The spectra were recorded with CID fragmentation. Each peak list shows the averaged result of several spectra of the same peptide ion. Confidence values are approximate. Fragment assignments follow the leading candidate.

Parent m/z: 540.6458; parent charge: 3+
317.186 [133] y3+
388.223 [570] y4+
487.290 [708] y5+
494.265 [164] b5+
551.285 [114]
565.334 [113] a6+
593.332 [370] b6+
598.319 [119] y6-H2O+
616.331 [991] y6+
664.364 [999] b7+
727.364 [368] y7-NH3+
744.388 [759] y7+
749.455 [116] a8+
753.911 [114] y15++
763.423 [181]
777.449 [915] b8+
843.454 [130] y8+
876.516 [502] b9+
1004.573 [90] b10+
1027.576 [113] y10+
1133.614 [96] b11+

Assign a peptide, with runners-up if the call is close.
{"LAATHVALVQEVAAAR": "99%"}

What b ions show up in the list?
b5, b6, b7, b8, b9, b10 and b11.